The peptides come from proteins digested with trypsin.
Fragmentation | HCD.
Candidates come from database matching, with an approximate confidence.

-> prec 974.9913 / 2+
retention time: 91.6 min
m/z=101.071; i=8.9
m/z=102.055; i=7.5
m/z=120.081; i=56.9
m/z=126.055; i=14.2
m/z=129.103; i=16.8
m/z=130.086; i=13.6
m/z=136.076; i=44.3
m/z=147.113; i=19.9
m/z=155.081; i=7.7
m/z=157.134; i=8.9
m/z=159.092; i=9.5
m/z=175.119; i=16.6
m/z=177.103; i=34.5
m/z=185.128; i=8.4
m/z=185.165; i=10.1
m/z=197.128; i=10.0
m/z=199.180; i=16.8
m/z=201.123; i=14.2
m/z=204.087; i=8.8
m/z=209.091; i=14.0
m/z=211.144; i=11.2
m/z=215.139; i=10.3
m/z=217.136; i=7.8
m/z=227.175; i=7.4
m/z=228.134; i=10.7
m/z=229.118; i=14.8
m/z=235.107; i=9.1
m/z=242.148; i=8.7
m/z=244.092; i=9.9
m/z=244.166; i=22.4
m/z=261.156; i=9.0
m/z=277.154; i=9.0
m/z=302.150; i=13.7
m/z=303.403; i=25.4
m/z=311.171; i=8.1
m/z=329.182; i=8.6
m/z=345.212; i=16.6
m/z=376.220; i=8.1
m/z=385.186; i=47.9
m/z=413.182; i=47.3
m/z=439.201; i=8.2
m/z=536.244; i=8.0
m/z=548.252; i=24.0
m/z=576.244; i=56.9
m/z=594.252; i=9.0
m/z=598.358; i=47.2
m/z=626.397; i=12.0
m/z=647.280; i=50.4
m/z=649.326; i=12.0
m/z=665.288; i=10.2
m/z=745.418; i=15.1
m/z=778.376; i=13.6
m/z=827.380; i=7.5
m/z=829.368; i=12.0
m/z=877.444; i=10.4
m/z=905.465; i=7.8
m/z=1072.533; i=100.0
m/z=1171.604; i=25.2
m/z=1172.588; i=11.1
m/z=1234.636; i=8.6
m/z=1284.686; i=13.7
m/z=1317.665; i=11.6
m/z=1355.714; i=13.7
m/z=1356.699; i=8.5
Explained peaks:
y1: 147.11
y2: 244.17
y3: 345.21
y6: 598.36
y7: 745.42
y10: 1072.53
y11: 1171.60
y12: 1284.69
y13: 1355.71
b5: 594.25
b6: 665.29
b7: 778.38
b8: 877.44
y1-H2O: 129.10
y1-NH3: 130.09
b2-H2O: 209.09
b4-H2O: 413.18
b5-H2O: 576.24
b6-H2O: 647.28
a1: 102.06
int. PG: 155.08
int. AL-CO: 157.13
int. AL: 185.13
int. VP: 197.13
int. VT: 201.12
int. YA: 235.11
int. PGF: 302.15
imm. F: 120.08
imm. Y: 136.08
Match: EPGFYALVPDDFPGVTPK, probability 99%
Elemental formula: C93H133N19O27
Monoisotopic mass: 1947.9618 Da
Precursor mass error: +3.2 ppm
Share of listed intensity explained: 61%
Cleavages seen: 9 of 17
Neutral mass: 1947.968 Da
Order not shown by the fragments: E1-Y5, P9-D11, P13-V15